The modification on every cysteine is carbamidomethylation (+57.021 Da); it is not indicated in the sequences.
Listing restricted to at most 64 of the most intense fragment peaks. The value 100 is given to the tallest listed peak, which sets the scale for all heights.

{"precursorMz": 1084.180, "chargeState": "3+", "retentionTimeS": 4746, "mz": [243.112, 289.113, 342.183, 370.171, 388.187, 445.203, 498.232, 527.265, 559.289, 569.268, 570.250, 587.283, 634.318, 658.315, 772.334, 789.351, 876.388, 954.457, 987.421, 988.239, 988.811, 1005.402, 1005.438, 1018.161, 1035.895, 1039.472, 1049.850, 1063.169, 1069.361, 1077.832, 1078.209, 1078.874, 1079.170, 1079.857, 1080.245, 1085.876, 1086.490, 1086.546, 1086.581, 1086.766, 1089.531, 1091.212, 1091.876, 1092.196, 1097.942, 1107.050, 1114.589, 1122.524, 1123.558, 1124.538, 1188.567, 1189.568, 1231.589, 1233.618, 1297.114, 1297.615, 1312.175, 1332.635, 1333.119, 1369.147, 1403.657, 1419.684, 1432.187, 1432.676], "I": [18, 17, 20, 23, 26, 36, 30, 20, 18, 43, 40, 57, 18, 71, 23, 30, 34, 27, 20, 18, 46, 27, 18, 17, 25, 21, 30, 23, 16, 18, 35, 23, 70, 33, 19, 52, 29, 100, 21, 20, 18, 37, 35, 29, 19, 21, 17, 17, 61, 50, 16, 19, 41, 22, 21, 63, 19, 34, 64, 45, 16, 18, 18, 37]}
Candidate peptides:
1. SNSVGAAAMSEPEIRPELIMESTTDATEWK (confidence 90%)
PTMs: none | Elemental formula: C137H220N36O51S2 | Theoretical neutral mass: 3249.5170 Da | Cleavages seen: 10 of 29 | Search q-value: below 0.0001 | Stretches of unproven order: S1-S3, P12-E21, S22-D25, A26-K30
Matched peaks: y5+ (634.318), y19++ (1123.558), y21++ (1231.589), y22++ (1297.114), y23++ (1332.635), y25++ (1403.657), y26++ (1432.187), b3+ (289.113), b4+ (388.187), b5+ (445.203), b7+ (587.283), b8+ (658.315), b9+ (789.351), b10+ (876.388), b11+ (1005.438), b21++ (1107.050), b4-H2O+ (370.171), b6-H2O+ (498.232), b7-H2O+ (569.268), b7-NH3+ (570.250), b9-NH3+ (772.334), b11-H2O+ (987.421)

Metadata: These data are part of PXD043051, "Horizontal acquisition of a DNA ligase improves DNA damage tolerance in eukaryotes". The sample material stems from Adineta vaga. Sample conditions: material: whole animal soluble protein extract. Proteins were cut into peptides with trypsin. The experiment used timsTOF Pro as its mass spectrometer.